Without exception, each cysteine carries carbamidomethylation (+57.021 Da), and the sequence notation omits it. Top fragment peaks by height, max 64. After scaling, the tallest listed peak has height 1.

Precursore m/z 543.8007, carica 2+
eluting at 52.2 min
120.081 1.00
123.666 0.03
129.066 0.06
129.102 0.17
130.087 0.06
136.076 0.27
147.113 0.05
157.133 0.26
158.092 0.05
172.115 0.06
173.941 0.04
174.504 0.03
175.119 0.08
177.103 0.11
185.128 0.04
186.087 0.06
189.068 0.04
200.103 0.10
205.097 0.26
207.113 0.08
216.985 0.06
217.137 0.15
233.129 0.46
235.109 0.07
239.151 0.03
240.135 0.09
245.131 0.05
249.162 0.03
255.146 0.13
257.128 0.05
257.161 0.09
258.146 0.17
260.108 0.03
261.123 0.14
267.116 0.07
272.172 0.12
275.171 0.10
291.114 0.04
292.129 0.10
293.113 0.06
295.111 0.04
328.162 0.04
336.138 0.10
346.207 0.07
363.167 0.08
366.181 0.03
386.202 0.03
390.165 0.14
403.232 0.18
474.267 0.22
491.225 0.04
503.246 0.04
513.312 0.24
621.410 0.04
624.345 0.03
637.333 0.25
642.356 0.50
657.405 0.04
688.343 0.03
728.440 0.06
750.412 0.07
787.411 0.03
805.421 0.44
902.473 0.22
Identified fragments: 175.119 -> y1 | 272.172 -> y2 | 513.312 -> y4 | 257.161 -> y4++ | 642.356 -> y5 | 805.421 -> y6 | 902.473 -> y7 | 185.128 -> b2 | 158.092 -> y1-NH3 | 255.146 -> y2-NH3 | 624.345 -> y5-H2O | 787.411 -> y6-H2O | 157.133 -> a2 | 390.165 -> PYE internal | 503.246 -> IPYE internal | 136.076 -> imm(Y)
Ranking:
1) AIPYEIQPR	99%
PTMs: none
Chemical formula: C50H79N13O14
Calculated mass: 1085.5869 Da
Intensity explained: 34%
Taxon: Proteus mirabilis
Order taken from the database: A1-I2, I6-Q7
Further peaks fit a co-eluting peptide: FGMIYAGAQK, charge 2, m/z 543.28; its peaks: 147.113 -> y1 | 205.097 -> b2 | 275.171 -> y2 | 336.138 -> b3 | 346.207 -> y3 | 403.232 -> y4 | 474.267 -> y5 | 637.333 -> y6 | 750.412 -> y7

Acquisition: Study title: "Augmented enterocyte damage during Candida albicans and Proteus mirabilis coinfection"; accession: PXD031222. The study covers Candida albicans and Proteus mirabilis HI4320. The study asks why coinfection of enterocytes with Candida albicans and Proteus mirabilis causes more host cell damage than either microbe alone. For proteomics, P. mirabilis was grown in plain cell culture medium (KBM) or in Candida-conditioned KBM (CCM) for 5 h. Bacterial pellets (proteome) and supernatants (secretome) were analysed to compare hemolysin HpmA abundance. Experimental condition: strain: HI4320; medium: KBM cell culture medium; treatment: none (unconditioned medium); time: 5 h. Digestion was done with trypsin. Note that the instrument was Q Exactive HF.